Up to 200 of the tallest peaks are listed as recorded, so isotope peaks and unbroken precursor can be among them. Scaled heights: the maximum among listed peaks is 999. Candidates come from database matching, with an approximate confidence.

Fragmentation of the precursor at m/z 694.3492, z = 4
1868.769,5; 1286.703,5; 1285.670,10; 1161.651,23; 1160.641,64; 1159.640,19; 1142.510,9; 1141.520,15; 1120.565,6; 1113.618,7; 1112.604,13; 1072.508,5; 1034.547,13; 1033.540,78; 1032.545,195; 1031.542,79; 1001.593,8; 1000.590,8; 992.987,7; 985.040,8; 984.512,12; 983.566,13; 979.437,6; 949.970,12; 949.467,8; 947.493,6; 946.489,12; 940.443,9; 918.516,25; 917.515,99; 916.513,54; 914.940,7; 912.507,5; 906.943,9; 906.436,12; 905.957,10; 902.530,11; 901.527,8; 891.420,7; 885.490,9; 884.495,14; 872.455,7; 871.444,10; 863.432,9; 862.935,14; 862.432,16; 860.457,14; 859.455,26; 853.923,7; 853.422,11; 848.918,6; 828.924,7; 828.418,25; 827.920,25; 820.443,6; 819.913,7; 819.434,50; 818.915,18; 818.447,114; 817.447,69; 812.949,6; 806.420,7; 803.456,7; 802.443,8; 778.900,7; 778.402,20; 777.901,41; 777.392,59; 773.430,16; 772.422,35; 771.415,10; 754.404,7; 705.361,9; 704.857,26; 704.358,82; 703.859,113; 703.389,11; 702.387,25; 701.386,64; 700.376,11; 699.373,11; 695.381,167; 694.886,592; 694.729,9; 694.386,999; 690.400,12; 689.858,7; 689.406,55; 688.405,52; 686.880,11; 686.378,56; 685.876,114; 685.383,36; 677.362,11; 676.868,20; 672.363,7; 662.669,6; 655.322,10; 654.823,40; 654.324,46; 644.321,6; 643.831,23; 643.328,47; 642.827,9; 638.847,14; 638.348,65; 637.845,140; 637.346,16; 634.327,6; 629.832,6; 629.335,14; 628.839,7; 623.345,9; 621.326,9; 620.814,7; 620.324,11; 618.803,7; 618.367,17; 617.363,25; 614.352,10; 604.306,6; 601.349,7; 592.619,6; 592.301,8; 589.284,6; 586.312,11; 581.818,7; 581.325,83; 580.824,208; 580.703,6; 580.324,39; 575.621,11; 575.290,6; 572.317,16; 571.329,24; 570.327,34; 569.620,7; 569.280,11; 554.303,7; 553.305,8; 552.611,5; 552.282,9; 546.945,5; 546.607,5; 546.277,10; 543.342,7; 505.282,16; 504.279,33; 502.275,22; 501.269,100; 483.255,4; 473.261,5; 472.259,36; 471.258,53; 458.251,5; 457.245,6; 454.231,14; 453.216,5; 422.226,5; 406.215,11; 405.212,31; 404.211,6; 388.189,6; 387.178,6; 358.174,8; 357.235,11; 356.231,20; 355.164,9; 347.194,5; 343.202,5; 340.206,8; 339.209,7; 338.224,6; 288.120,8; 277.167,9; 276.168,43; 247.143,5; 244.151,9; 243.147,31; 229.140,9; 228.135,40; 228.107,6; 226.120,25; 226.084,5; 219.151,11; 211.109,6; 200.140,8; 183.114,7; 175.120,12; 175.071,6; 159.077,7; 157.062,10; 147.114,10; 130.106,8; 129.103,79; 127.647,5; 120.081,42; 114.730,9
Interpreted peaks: imm(F) at 120.081; y1-H2O at 129.103; y1-H2O 13C at 130.106; y1 at 147.114; int(PGA) at 226.120; y3 at 347.194; int(PGAE) at 355.164; y4 at 404.211; b4 at 453.216; y5-H2O at 483.255; y5 at 501.269; y5 13C at 502.275; b16+++ at 552.282; y6 at 614.352; b12++ at 618.803; b13++ at 654.324; b13++ 13C at 654.823; b13++ 13C2 at 655.322; y7 at 701.386; y7 13C at 702.387; y7 13C2 at 703.389; b14++ at 703.859; b14++ 13C at 704.358; b14++ 13C2 at 704.857; b14++ 13C3 at 705.361; y8 at 772.422; y8 13C at 773.430; b15++ at 777.392; b15++ 13C at 777.901; b15++ 13C2 at 778.402; b15++ 13C3 at 778.900; b16-H2O++ at 818.915; b16++ at 827.920; b16++ 13C at 828.418; b16++ 13C2 at 828.924; y9 at 859.455; y9 13C at 860.457; b17-H2O++ at 862.432; b17-H2O++ 13C at 862.935; b17-H2O++ 13C2 at 863.432; b18-NH3++ at 906.436; b18-NH3++ 13C at 906.943; b18++ at 914.940; y10 at 946.489; y10 13C at 947.493; b19-H2O++ at 949.467; b19-H2O++ 13C at 949.970; b22-NH3++ at 1072.508; y12 at 1120.565
Peptide: SEVHGGTSRPVEAVFTSSSSASLPGAEK
Reliability: near certain, 99%
Other possibilities: nothing close
Modified residues: none
Theoretical neutral mass: 2773.3519 Da
Precursor error: +5.7 ppm
Stretches of unproven order: S1-H4, G5-E12, A26-E27
Looks chimeric with: INKDVEALVETR, charge 2, m/z 693.89; its peaks: y1 at 175.120; b2 at 228.135; y2 at 276.168; b3 at 356.231; y3 at 405.212; b4 at 471.258; y4 at 504.279; b5 at 570.327; y5 at 617.363; y6 at 688.405; b6 at 699.373; y7 at 817.447; y8 at 916.513; y9 at 1031.542; y10 at 1159.640

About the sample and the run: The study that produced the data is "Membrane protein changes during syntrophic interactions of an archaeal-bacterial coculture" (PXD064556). The study's record names Nitratidesulfovibrio vulgaris str. Hildenborough and Methanococcus maripaludis S2. Sample details: material: whole cells; medium: CCMA medium, anaerobic, 37 °C; time: stationary phase. The digestion used trypsin. How were the spectra acquired? On Orbitrap Exploris 480, using HCD.